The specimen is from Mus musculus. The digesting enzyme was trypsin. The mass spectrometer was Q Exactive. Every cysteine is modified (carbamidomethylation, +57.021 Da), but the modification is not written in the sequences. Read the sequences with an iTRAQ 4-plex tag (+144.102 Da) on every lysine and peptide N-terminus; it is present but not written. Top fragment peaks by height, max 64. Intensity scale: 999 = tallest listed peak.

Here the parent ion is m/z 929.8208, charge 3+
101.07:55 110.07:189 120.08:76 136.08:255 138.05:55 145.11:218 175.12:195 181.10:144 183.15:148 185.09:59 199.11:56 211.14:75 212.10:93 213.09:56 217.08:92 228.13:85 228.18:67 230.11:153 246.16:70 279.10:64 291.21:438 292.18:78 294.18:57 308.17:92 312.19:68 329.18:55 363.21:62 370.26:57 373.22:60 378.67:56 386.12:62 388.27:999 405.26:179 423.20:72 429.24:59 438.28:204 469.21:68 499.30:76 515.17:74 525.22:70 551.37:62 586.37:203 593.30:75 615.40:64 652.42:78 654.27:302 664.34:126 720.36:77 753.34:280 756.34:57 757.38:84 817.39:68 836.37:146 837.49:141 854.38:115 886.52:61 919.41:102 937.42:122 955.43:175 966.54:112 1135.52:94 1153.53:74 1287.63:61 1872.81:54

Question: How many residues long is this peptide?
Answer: Length: 23 residues.

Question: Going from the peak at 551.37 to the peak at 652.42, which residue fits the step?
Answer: Peak-to-peak difference 101.05; matches threonine (T), residue mass 101.05.

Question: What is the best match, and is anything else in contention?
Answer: GYCEVTTPTLVQTQVEGGATLFK, 0.99

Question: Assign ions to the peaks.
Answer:
ion	m/z
y1	291.21
y2	438.28
y3	551.37
y4	652.42
y7	837.49
y8	966.54
b3	525.22
b4	654.27
b5	753.34
b6	854.38
b7	955.43
b9	1153.53
b6-H2O	836.37
b7-H2O	937.42
b9-H2O	1135.52
internal-GAT-H2O	212.10
internal-GAT	230.11
internal-PTL-H2O	294.18
internal-PTL	312.19
internal-VQT	329.18
imm Q	101.07
imm F	120.08
imm Y	136.08
cleaved tag	145.11

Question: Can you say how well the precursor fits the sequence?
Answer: That is an error of +0.1 ppm, since the calculated m/z is 929.8207.